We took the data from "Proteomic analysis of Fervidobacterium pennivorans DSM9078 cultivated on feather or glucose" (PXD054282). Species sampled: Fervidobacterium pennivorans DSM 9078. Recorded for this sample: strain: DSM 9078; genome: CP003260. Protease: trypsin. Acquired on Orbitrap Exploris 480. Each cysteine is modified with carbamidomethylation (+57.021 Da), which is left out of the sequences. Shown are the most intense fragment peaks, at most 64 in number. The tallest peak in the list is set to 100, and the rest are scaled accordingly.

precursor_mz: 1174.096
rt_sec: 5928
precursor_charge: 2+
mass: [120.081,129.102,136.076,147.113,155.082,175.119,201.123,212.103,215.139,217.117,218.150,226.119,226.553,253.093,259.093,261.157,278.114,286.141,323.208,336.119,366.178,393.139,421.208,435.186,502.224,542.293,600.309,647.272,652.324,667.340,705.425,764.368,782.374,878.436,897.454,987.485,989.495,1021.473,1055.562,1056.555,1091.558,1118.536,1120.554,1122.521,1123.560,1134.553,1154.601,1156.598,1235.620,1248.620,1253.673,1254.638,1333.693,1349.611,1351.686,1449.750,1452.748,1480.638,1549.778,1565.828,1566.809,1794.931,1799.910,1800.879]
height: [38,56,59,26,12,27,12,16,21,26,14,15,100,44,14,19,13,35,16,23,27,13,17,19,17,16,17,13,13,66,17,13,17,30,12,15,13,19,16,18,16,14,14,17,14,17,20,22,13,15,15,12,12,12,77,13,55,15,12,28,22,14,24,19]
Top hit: IGDYVSFITPYEEQGGFIIAK
ID confidence: 0.99
Modifications: none
Cleavages seen: 10 of 20
Protein match: Peptidase family protein (Ferpe_1344, H9UD28)
Position in protein: 146-166
Peak assignments: imm. F (120.081) | y1-H2O (129.102) | imm. Y (136.076) | y1 (147.113) | y2-NH3 (201.123) | y2 (218.150) | b3 (286.141) | int. GDY (336.119) | int. GDYV (435.186) | int. PYEEQ (647.272) | y12-H2O(2+) (667.340) | y7 (705.425) | b7-H2O (764.368) | b7 (782.374) | y10 (1091.558) | y11 (1254.638) | y12-H2O (1333.693) | y12 (1351.686) | y13 (1452.748) | y14 (1565.828) | y16 (1799.910)